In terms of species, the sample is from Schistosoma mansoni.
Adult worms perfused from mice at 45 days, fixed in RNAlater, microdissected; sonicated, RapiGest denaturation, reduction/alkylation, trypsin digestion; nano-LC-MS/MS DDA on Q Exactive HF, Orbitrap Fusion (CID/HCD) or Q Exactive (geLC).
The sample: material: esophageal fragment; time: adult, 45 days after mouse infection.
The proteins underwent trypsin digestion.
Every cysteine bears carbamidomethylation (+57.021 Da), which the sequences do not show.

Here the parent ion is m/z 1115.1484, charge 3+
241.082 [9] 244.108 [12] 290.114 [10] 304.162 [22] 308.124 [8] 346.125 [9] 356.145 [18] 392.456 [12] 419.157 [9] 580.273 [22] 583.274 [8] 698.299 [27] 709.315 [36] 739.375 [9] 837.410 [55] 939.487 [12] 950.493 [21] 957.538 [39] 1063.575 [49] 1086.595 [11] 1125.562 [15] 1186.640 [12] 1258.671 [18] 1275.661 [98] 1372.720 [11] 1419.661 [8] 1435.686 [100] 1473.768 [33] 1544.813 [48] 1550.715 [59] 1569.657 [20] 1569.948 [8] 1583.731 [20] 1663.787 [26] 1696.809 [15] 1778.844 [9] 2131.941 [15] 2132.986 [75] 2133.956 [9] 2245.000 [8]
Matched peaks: 290.114: b(3)-H2O; 304.162: y(2); 308.124: b(3); 346.125: SEE internal; 356.145: EPE internal; 419.157: b(4)-H2O; 580.273: y(4); 583.274: PEENL internal; 698.299: PEENLD internal; 709.315: y(5); 837.410: y(6); 950.493: y(7); 1063.575: y(8); 1275.661: y(10); 1435.686: y(11); 1550.715: y(12); 1663.787: y(13); 2132.986: y(17); 2245.000: y(18)-NH3
Candidates:
1. GYSEEDNTWEPEENLDCPDLIKEFEER	fairly confident, 90%
PTMs: only the fixed ones | Elemental formula: C143H207N35O56S | Theoretical neutral mass: 3342.4147 Da | Share of listed intensity explained: 66% | Bonds covered: 12 of 26 | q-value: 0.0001 | Precursor neutral mass: 3342.423 Da